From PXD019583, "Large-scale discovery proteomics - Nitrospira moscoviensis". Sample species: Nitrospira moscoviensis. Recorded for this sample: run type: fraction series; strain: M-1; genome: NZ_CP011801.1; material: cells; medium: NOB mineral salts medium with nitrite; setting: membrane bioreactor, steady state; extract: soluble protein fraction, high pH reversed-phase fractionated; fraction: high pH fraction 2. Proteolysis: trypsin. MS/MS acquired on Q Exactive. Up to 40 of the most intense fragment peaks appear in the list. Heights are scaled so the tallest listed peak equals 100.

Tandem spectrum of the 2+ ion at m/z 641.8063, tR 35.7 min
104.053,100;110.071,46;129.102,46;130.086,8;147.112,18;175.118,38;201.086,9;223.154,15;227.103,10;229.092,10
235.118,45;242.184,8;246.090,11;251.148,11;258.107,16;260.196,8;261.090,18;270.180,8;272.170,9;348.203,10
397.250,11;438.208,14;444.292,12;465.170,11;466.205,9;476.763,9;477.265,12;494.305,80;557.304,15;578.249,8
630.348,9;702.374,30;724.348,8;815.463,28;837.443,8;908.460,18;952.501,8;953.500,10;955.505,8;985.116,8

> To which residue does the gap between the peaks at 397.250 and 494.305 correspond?
The residue mass of proline (P) is 97.053, which matches the gap of 97.055.

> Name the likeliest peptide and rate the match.
1. GGMEALDDPHIK (prob. 99%)

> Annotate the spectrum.
  104.053 immonium M
  110.071 immonium H
  129.102 y1-H2O
  130.086 y1-NH3
  147.112 y1
  242.184 y2-H2O
  246.090 b3
  260.196 y2
  348.203 internal-PHI
  397.250 y3
  465.170 internal-DDPH
  494.305 y4
  837.443 y7
Likely co-fragmented peptide: ADAAHIEEAVVR, charge 2, m/z 640.83; its peaks: y1 175.118, b3 258.107, y4 444.292, b5 466.205, y6 702.374, y7 815.463